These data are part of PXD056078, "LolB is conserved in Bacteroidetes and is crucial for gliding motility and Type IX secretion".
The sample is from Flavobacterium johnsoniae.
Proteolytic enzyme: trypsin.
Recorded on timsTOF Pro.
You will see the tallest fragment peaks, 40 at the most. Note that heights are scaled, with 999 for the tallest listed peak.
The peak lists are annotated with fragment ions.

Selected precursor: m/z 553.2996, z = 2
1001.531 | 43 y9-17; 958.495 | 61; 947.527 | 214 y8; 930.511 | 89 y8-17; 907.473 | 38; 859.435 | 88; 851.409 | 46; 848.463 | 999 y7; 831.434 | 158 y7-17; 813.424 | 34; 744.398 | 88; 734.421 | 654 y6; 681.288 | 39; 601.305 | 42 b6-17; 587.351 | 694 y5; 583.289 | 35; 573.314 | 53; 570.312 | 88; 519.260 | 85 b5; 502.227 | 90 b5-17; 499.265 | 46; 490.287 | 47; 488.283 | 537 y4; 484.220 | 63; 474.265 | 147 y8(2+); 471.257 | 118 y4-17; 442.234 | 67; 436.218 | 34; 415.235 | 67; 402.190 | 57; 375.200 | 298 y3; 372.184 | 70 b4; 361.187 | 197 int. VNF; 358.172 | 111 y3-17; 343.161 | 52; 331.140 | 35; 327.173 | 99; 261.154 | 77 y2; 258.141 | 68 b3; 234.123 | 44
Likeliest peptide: SAVNFVLNNK
Estimated confidence: high, 99%
Monoisotopic mass: 1104.5928 Da
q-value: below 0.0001
Taxon: Flavobacterium johnsoniae
Observed mass: 1104.585 Da